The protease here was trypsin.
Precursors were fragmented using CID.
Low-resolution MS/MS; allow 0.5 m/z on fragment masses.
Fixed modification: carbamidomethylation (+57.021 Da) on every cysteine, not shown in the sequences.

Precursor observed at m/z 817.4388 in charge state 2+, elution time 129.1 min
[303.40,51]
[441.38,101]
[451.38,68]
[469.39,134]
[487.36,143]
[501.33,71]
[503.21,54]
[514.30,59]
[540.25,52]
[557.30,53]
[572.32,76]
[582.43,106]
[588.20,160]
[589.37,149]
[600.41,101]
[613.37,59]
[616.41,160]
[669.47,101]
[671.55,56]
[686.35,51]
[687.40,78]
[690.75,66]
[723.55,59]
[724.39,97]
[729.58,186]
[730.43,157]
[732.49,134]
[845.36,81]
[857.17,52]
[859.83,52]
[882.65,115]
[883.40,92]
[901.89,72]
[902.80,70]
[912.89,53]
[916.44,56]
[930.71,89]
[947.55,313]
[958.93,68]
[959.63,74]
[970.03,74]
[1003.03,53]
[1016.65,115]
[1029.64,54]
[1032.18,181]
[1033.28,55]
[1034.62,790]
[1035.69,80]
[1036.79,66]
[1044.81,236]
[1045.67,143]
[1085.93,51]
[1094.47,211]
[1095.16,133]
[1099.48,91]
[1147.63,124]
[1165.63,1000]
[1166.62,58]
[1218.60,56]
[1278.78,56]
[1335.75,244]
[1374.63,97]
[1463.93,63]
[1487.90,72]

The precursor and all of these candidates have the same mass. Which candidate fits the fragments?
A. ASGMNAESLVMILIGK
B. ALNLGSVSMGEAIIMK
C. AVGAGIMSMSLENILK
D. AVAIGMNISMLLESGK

(C)
How many b and y ions match? 2 for A, 6 for B, 16 for C and 4 for D.

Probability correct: 0.99
Fragment annotation: y10 = 1165.63 | y9 = 1034.62 | y8 = 947.55 | y12 = 1335.75 | y6 = 729.58 | y5 = 616.41 | y4 = 487.36 | b6 or y4-18 = 469.39 | y14^2 = 732.49 | b12 = 1147.63 | y9-18 = 1016.65 | b7-18 = 582.43 | b8-18 = 669.47 | b7 = 600.41 | a6 = 441.38 | b14 = 1374.63 | y9 13C = 1035.69 | b8 = 687.40 | a7 = 572.32 | b15 = 1487.90 | b6-18 = 451.38 | y14 = 1463.93 | y10 13C = 1166.62 | y11 = 1278.78